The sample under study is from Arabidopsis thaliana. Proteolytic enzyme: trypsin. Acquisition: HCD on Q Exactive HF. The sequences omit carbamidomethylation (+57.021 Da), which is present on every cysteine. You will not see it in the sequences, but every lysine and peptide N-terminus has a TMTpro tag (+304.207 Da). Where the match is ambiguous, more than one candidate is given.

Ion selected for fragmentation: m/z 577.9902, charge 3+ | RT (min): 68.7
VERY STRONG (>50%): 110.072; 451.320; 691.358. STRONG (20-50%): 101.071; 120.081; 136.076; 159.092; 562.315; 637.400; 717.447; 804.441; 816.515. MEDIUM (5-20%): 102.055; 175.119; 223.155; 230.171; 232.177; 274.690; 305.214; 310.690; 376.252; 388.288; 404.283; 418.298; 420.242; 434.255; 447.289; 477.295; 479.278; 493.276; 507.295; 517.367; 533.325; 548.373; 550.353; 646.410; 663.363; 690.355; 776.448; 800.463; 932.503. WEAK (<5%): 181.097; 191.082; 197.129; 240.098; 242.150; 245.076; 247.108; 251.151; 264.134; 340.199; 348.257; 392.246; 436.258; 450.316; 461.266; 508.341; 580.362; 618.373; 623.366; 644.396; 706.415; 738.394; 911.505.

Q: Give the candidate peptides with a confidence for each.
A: AADEIQYWK
P(correct): 99%

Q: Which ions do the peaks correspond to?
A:
b4 691.358
y1 451.320
immonium Y 136.076
b3 562.315
y2 637.400
immonium W 159.092
immonium Q 101.071
b5 804.441
whole tag 305.214
b1 376.252
immonium E 102.055
a4 663.363
y3 800.463
b2 447.289
b6 932.503
y2-17(2+) 310.690
a5 776.448
a1 348.257
IQ internal 242.150
DE internal 245.076